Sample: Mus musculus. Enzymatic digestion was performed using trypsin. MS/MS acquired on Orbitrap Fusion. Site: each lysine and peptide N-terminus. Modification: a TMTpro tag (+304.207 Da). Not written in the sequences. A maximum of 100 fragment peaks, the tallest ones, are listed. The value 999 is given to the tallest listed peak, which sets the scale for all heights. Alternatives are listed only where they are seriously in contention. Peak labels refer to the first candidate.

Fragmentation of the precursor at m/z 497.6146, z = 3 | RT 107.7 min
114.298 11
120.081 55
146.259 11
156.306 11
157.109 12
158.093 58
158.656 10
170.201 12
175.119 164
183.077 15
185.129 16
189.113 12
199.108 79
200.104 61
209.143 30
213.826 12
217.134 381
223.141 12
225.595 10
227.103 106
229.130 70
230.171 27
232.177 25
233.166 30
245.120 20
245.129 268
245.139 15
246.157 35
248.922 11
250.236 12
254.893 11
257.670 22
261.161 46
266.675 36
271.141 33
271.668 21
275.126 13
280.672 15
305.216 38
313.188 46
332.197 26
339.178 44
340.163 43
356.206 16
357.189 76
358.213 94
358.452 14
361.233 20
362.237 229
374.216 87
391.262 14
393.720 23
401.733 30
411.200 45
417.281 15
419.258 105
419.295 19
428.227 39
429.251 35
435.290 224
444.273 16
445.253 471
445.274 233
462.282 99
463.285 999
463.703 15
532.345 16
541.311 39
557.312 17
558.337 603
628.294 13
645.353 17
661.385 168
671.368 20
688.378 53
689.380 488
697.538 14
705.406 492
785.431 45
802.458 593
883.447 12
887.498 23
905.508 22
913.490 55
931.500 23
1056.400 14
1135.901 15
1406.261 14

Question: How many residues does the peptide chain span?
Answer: Its length is 11 residues.

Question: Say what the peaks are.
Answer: 175.119 y1 +R | 246.157 y2 +A | 374.216 y3 +Q | 445.253 y4 +A | 558.337 y5 +L | 705.406 y6 +F | 802.458 y7 +P | 401.733 y7++ | 931.500 y8 +E | 362.237 b1 +G | 463.285 b2 +T | 689.380 b4 +PE | 157.109 y1-H2O | 158.093 y1-NH3 | 229.130 y2-NH3 | 356.206 y3-H2O | 357.189 y3-NH3 | 428.227 y4-NH3 | 541.311 y5-NH3 | 688.378 y6-NH3 | 785.431 y7-NH3 | 913.490 y8-H2O | 445.274 b2-H2O | 671.368 b4-H2O | 435.290 a2 | 532.345 a3 | 661.385 a4 | 185.129 internal LA | 199.108 internal TP | 200.104 internal AQ | 217.134 internal PF-CO | 227.103 internal PE | 233.166 internal FL-CO | 245.129 internal PF | 261.161 internal FL | 271.141 internal AQA | 313.188 internal LAQ | 332.197 internal FLA | 358.213 internal PFL | 429.251 internal PFLA | 557.312 internal PFLAQ | 120.081 immonium F | 305.216 cleaved tag

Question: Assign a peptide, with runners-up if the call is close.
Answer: GTPEPFLAQAR
Assignment confidence: 99%

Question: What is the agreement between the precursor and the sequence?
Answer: The theoretical value, m/z 497.6144, yields a relative error of +0.4 ppm.